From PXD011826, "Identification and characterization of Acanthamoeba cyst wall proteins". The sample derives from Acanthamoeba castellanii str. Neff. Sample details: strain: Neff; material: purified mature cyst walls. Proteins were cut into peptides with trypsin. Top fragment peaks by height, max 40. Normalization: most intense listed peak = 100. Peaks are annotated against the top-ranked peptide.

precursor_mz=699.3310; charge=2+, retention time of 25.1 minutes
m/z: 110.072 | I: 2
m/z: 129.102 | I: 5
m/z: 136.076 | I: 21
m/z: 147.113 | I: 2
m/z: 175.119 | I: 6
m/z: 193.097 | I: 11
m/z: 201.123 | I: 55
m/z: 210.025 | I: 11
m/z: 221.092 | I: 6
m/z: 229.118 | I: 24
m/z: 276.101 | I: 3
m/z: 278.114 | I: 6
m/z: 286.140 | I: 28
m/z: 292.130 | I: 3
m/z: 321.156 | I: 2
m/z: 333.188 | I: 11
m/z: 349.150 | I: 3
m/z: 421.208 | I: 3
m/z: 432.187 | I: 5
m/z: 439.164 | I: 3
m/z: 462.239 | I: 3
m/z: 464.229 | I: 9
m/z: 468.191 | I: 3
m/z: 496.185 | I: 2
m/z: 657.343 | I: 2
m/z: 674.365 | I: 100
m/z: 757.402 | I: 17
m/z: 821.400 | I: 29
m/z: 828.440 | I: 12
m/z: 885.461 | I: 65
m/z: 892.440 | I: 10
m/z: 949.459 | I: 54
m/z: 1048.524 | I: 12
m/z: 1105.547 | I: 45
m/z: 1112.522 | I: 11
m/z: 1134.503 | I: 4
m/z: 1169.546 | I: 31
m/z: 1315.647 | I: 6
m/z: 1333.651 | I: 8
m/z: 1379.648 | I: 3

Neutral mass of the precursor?
The neutral mass is 1396.647 Da, from (m/z − 1.00728) × 2.

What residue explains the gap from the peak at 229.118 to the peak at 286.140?
The spacing of 57.022 matches glycine (G), whose residue mass is 57.021.

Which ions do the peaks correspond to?
imm. Y 136.076, y1 175.119, int(GY-CO) 193.097, a2 201.123, int(GY) 221.092, b2 229.118, int(GAM[+15.9949]) 276.101, int(GYG) 278.114, b3 286.140, int(YGA) 292.130, y3 333.188, int(GYGA) 349.150, int(YGAM[+15.9949]) 439.164, y4 464.229, y6-NH3 657.343, y6 674.365, y7-CH4SO 757.402, y7 821.400, y8-CH4SO 828.440, y9-CH4SO 885.461, y8 892.440, y9 949.459, y10-CH4SO 1048.524, y11-CH4SO 1105.547, y10 1112.522, y11 1169.546

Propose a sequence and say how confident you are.
DIGYGAM[+15.9949]PLMGTR (prob. 99%)

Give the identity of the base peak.
The ion y6 accounts for m/z 674.365: the last 6 residues (PLMGTR), charge 1+.

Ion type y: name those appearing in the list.
y1, y3, y4, y6, y7, y8, y9, y10 and y11.

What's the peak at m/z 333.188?
The ion y3 accounts for m/z 333.188: the last 3 residues (GTR), charge 1+.

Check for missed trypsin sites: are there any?
The peptide contains none.